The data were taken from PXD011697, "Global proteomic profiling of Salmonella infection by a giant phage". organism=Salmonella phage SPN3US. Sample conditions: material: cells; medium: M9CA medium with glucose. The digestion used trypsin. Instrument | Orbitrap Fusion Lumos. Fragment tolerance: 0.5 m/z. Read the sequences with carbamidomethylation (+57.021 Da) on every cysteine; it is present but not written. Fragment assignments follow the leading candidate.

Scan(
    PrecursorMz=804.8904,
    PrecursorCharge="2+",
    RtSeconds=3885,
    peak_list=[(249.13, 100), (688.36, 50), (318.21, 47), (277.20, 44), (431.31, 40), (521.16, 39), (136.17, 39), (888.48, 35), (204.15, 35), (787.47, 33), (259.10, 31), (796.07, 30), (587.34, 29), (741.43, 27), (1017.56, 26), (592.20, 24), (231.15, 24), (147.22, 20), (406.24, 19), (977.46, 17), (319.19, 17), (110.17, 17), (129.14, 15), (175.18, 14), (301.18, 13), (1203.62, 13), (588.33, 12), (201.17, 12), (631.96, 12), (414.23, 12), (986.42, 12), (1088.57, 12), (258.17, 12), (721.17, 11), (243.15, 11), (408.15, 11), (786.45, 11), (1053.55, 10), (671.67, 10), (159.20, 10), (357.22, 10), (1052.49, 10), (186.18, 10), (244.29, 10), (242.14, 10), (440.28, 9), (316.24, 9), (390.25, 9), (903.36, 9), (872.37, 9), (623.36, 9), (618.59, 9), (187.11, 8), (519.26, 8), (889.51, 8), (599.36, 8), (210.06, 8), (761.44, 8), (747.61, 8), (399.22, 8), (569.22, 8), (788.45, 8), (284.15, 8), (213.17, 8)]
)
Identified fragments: 147.22 = y1 | 204.15 = y2 | 318.21 = y3 | 431.31 = y4 | 587.34 = y6 | 688.36 = y7 | 787.47 = y8 | 888.48 = y9 | 1017.56 = y10 | 1088.57 = y11 | 1203.62 = y12 | 277.20 = b2 | 406.24 = b3 | 521.16 = b4 | 592.20 = b5 | 721.17 = b6 | 129.14 = y1-H2O | 186.18 = y2-H2O | 301.18 = y3-NH3 | 414.23 = y4-NH3 | 569.22 = y6-H2O | 259.10 = b2-H2O | 903.36 = b8-H2O | 249.13 = a2 | 796.07 = precursor-H2O++ | 136.17 = immonium Y | 588.33 = y6 13C | 788.45 = y8 13C | 889.51 = y9 13C
Matches:
1. (+42.01)-AYEDAETVTGVINGK (probable)
Modifications: acetylation on the N-terminus
Error: -1.0 ppm
Explained intensity: 66%
Bonds covered: 12 of 14
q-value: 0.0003